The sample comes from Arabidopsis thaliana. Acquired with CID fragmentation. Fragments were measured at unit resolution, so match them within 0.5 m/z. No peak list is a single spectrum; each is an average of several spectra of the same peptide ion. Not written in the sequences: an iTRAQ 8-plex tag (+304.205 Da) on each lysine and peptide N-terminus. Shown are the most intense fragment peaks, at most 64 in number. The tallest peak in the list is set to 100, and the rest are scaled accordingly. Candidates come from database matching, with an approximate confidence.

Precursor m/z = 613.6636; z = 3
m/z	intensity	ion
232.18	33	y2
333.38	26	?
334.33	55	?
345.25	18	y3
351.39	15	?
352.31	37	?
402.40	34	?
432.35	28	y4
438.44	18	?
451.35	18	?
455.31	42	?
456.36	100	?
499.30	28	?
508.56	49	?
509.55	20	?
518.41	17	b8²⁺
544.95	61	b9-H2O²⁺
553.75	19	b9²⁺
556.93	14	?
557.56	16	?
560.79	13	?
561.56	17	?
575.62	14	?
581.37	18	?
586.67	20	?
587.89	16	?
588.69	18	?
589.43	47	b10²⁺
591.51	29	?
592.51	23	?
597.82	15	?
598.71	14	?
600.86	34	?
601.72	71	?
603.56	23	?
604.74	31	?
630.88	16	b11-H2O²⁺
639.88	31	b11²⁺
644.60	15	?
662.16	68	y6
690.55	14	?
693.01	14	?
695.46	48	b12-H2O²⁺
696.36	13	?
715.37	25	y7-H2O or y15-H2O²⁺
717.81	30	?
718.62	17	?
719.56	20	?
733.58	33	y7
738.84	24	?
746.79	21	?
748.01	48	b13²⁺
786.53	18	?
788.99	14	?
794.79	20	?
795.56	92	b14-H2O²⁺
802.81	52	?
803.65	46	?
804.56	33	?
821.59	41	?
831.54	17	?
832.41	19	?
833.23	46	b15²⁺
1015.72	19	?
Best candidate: SLSVAADSAATESLGR
Reliability: secure, 99%
PTMs: only the fixed ones; Explained intensity: 33%; Cleavages seen: 8 of 15; Protein: Adenylosuccinate synthetase, chloroplastic (PURA, Q96529); Location: 46-61; Residues whose order the peaks leave open: S1-S8